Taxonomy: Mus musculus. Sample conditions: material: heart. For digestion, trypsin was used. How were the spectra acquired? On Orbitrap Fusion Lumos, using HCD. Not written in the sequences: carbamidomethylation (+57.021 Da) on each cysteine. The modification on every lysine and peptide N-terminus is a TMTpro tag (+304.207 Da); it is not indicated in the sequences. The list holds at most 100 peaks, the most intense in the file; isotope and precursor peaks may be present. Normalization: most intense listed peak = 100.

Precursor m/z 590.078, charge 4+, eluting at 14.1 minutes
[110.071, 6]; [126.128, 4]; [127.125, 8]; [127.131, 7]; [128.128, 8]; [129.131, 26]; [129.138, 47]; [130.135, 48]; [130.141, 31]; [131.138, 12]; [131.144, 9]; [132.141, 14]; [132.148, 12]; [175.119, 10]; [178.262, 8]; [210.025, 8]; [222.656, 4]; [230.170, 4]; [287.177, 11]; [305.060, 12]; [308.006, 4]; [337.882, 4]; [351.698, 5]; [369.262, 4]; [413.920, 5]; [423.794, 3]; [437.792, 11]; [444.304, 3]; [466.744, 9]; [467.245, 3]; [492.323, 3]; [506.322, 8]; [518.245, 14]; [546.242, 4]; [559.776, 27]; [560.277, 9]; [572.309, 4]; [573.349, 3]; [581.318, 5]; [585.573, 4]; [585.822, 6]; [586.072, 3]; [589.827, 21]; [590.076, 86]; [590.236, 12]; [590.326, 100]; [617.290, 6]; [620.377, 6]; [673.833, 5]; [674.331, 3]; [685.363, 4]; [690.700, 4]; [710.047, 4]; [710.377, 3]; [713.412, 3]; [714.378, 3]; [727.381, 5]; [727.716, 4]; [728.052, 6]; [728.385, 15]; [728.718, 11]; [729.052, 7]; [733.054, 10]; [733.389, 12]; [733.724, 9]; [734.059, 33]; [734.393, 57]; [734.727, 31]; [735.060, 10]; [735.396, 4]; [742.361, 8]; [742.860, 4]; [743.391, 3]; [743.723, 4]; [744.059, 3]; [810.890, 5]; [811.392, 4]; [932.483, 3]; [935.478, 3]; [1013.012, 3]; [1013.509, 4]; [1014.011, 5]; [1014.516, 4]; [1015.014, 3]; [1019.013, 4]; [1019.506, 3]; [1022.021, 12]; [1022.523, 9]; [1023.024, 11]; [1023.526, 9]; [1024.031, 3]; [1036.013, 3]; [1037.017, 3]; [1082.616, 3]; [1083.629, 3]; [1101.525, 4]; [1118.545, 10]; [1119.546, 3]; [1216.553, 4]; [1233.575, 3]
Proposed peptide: KHHLDGETEEERIR
Confidence: near certain
Modified residues: only the fixed ones
Calculated monoisotopic mass: 2356.2745 Da
Matched intensity: 60%
Bond coverage: 11 of 13
Organism: Mus musculus
Precursor neutral mass: 2356.283 Da
Order not shown by the fragments: G6-E7, T8-E9
Fragment assignments:
  175.119 y1
  444.304 y3
  222.656 y3++
  573.349 y4
  287.177 y4++
  351.698 y5++
  932.483 y7
  466.744 y7++
  1118.545 y9
  559.776 y9++
  1233.575 y10
  617.290 y10++
  673.833 y11++
  742.361 y12++
  810.890 y13++
  369.262 b1++
  437.792 b2++
  506.322 b3++
  337.882 b3+++
  620.377 b5++
  413.920 b5+++
  713.412 b7++
  690.700 b12+++
  685.363 y5-NH3
  1101.525 y9-NH3
  1216.553 y10-NH3
  585.573 prec-H2O++++
  585.822 prec-NH3++++
  590.076 prec++++
  110.071 H immonium
  126.128 reporter
  127.125 reporter
  127.131 reporter
  128.128 reporter
  129.131 reporter
  129.138 reporter
  130.135 reporter
  130.141 reporter
  131.138 reporter
  131.144 reporter
  132.141 reporter
  132.148 reporter
  467.245 y7++ M+1
  560.277 y9++ M+1
  586.072 prec-NH3++++ M+1
  590.326 prec++++ M+1
  674.331 y11++ M+1
  742.860 y12++ M+1
  811.392 y13++ M+1
  1119.546 y9 M+1